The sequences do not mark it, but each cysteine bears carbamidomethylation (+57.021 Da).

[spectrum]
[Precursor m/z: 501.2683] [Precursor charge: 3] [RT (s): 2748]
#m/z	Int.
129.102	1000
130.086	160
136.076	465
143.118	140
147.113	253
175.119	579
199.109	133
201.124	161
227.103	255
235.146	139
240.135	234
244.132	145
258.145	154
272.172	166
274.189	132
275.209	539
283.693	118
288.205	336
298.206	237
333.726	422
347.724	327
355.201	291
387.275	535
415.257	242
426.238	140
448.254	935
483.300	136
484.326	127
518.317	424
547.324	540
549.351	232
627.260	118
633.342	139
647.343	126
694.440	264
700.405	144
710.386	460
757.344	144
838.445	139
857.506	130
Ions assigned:
y1 +R: 175.12
y2 +V: 274.19
y4 +SS: 448.25
y5 +V: 547.32
y6 +Y: 710.39
y8 +GA: 838.45
b5-H3PO4(2+): 283.69
b7-H3PO4: 694.44
b7-H3PO4(2+): 347.72
b8-H3PO4: 857.51
immonium Y: 136.08
Top hit: RKLS(ph)VGAYVSSVR
How sure: 0.99
Modifications: phosphorylation on S4 | Error: +1.1 ppm | Share of listed intensity explained: 36% | Bond coverage: 6 of 12 | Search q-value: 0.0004 | From protein: SEC23-interacting protein (Sec23ip, Q6NZC7) | Species: Mus musculus | Precursor neutral mass: 1500.783 Da

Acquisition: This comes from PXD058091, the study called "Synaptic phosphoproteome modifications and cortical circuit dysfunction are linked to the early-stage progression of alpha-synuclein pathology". Sampled organism(s): Mus musculus. Experimental condition: strain: C57; material: sensorimotor cortex homogenate; treatment: monomeric alpha-synuclein (control); time: 3 months post-injection; extract: phosphopeptide enrichment (PolyMAC). Proteins were proteolysed with trypsin. How were the spectra acquired? On Orbitrap Fusion Lumos, using HCD.